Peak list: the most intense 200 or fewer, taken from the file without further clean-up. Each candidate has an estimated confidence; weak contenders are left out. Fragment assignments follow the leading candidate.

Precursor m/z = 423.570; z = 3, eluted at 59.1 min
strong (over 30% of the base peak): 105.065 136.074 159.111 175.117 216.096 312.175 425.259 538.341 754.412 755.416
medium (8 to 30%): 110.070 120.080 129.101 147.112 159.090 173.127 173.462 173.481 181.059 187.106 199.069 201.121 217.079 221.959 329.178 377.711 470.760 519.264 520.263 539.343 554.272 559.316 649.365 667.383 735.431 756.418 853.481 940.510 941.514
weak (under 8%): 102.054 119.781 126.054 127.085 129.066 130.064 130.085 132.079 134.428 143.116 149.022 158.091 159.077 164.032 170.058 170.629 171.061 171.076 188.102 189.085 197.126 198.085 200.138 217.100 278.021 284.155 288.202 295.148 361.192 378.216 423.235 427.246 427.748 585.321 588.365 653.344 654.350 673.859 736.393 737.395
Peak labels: y6 = 754.412, int. SV-CO = 159.111, b2 = 216.096, y1 = 175.117, y4 = 538.341, y6 iso1 = 755.416, y2 = 312.175, y3 = 425.259, y8 = 940.510, y5 = 667.383, y7 = 853.481, int. SV = 187.106, int. LS = 201.121, y8^2+ = 470.760, int. LS-CO = 173.127, b3 = 329.178, y6^2+ = 377.711, b2-NH3 = 199.069, int. SE = 217.079, y6 iso2 = 756.418, H immonium = 110.070, y8 iso1 = 941.514, y4 iso1 = 539.343, y2-NH3 = 295.148, E immonium = 102.054, b2 iso1 = 217.100, y6^2+ iso1 = 378.216, a2 = 188.102, y7^2+ iso1 = 427.748, int. SE-CO = 189.085, y7^2+ = 427.246, b2-H2O = 198.085, y1-NH3 = 158.091
Leading candidate: SQLSVSELLHR (firm, 99%)
Modified residues: none; Molecular formula: C54H93N17O18; Calculated monoisotopic mass: 1267.6884 Da; Cleavages seen: 9 of 10; Observed mass: 1267.688 Da; Order not shown by the fragments: S1-Q2

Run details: The sample material stems from Labeo rohita. Conditions of this sample: material: intestine tissue; treatment: vehicle (PBS injection); time: 48 hours post infection. Proteolytic enzyme: trypsin. Run on Orbitrap Fusion, fragmented with HCD.